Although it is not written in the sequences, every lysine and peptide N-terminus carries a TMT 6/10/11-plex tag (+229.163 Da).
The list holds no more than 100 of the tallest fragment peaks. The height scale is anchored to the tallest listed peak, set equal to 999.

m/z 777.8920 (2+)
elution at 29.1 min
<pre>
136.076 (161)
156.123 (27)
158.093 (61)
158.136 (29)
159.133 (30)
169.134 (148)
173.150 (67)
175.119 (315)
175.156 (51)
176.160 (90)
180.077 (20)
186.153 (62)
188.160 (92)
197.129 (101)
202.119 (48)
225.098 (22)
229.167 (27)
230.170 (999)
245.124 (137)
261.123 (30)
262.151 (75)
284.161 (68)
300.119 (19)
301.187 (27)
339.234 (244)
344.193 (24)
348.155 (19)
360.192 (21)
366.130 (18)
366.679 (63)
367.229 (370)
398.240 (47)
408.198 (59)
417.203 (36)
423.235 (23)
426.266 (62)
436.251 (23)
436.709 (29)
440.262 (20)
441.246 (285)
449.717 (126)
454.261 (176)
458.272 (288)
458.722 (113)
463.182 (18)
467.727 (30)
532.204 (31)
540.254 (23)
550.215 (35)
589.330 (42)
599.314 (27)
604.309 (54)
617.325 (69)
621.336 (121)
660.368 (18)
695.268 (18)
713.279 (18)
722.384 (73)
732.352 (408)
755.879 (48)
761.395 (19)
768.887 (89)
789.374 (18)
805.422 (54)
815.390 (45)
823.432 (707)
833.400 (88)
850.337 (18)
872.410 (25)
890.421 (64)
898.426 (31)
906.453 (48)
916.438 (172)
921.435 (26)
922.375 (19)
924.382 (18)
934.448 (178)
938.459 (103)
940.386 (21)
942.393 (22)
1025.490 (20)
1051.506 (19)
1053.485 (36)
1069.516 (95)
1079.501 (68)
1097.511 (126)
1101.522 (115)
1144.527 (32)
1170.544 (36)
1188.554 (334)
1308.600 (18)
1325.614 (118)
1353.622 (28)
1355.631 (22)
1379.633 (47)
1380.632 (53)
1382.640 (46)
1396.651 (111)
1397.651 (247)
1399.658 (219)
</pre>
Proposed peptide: HSYDTTYPVSR
ID confidence: 0.99
Elemental formula: C66[13C]4H104N17[15N]O22
Theoretical neutral mass: 1553.7677 Da
Error: +1.1 ppm
Bond coverage: 9 of 10
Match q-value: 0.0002
Protein match: Proteasome subunit alpha type-1 (Prosalpha6, P12881)
Taxon: Drosophila melanogaster
Observed mass: 1553.769 Da
Order not fixed by the main ion series: P8-V9
Assigned peaks:
m/z 175.119: y(1)
m/z 262.151: y(2)
m/z 458.272: y(4)
m/z 621.336: y(5)
m/z 722.384: y(6)
m/z 823.432: y(7)
m/z 938.459: y(8)
m/z 1101.522: y(9)
m/z 1188.554: y(10)
m/z 367.229: b(1)
m/z 454.261: b(2)
m/z 617.325: b(3)
m/z 732.352: b(4)
m/z 833.400: b(5)
m/z 417.203: b(5)(2+)
m/z 934.448: b(6)
m/z 467.727: b(6)(2+)
m/z 1097.511: b(7)
m/z 158.093: y(1)-NH3
m/z 245.124: y(2)-NH3
m/z 344.193: y(3)-NH3
m/z 440.262: y(4)-H2O
m/z 441.246: y(4)-NH3
m/z 604.309: y(5)-NH3
m/z 805.422: y(7)-H2O
m/z 921.435: y(8)-NH3
m/z 1170.544: y(10)-H2O
m/z 436.251: b(2)-H2O
m/z 599.314: b(3)-H2O
m/z 815.390: b(5)-H2O
m/z 408.198: b(5)-H2O(2+)
m/z 916.438: b(6)-H2O
m/z 458.722: b(6)-H2O(2+)
m/z 1079.501: b(7)-H2O
m/z 540.254: b(7)-H2O(2+)
m/z 339.234: a(1)
m/z 426.266: a(2)
m/z 589.330: a(3)
m/z 906.453: a(6)
m/z 1069.516: a(7)
m/z 768.887: precursor-H2O(2+)
m/z 169.134: PV-CO internal
m/z 197.129: PV internal
m/z 261.123: YP internal
m/z 284.161: PVS internal
m/z 360.192: YPV internal
m/z 366.130: SYD internal
m/z 136.076: imm. Y
m/z 230.170: intact tag

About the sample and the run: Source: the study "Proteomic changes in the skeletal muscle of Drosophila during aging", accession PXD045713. The material is from Drosophila melanogaster. Sample details: run type: fraction series; strain: w1118; material: thorax (skeletal muscle), male; mixed conditions: age 1 week and 8 weeks; fraction: 8. The digestion used trypsin. These are HCD spectra acquired on Orbitrap Fusion.